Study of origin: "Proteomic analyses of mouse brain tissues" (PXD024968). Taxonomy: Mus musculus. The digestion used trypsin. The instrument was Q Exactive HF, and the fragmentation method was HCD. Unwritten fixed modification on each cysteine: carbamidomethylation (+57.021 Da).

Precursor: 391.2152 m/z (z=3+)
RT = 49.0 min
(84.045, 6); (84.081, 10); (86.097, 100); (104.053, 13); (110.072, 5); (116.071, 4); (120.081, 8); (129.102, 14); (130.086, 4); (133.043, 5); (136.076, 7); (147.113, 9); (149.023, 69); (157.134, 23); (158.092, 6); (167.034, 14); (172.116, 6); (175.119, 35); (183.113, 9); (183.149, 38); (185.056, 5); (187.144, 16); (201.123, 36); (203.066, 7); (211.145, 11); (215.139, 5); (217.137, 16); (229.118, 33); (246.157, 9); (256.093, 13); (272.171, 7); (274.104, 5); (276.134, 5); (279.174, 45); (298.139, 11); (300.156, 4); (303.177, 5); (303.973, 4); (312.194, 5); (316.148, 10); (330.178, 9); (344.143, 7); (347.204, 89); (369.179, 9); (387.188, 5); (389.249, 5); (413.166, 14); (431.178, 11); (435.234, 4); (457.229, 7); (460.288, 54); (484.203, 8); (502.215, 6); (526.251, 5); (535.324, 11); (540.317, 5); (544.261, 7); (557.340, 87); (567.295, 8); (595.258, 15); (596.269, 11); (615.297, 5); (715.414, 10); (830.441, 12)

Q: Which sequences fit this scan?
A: LDIDSAPITAR
Assignment confidence: confident

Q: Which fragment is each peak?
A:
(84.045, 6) unassigned; (84.081, 10) unassigned; (86.097, 100) imm. L/I; (104.053, 13) unassigned; (110.072, 5) unassigned; (116.071, 4) unassigned; (120.081, 8) unassigned; (129.102, 14) unassigned; (130.086, 4) unassigned; (133.043, 5) unassigned; (136.076, 7) unassigned; (147.113, 9) unassigned; (149.023, 69) unassigned; (157.134, 23) unassigned; (158.092, 6) y1-17; (167.034, 14) unassigned; (172.116, 6) unassigned; (175.119, 35) y1; (183.113, 9) unassigned; (183.149, 38) internal PI-28; (185.056, 5) internal DS-18; (187.144, 16) internal IT-28; (201.123, 36) a2; (203.066, 7) internal DS; (211.145, 11) internal PI; (215.139, 5) internal IT; (217.137, 16) unassigned; (229.118, 33) b2; (246.157, 9) y2; (256.093, 13) internal DSA-18; (272.171, 7) unassigned; (274.104, 5) internal DSA; (276.134, 5) unassigned; (279.174, 45) y5^2; (298.139, 11) internal IDS-18; (300.156, 4) unassigned; (303.177, 5) unassigned; (303.973, 4) unassigned; (312.194, 5) internal PIT; (316.148, 10) internal IDS; (330.178, 9) y3-17; (344.143, 7) internal DID; (347.204, 89) y3; (369.179, 9) unassigned; (387.188, 5) internal IDSA; (389.249, 5) unassigned; (413.166, 14) unassigned; (431.178, 11) internal DIDS; (435.234, 4) unassigned; (457.229, 7) b4; (460.288, 54) y4; (484.203, 8) unassigned; (502.215, 6) unassigned; (526.251, 5) b5-18; (535.324, 11) unassigned; (540.317, 5) y5-17; (544.261, 7) b5; (557.340, 87) y5; (567.295, 8) unassigned; (595.258, 15) unassigned; (596.269, 11) unassigned; (615.297, 5) b6; (715.414, 10) y7; (830.441, 12) y8

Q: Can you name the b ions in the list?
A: b2, b4, b5 and b6.

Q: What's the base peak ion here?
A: What appears at m/z 86.097 is imm. L/I, namely the immonium ion of leucine or isoleucine.

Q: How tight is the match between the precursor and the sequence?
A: m/z calculated: 391.2154. Resulting error: -0.6 ppm.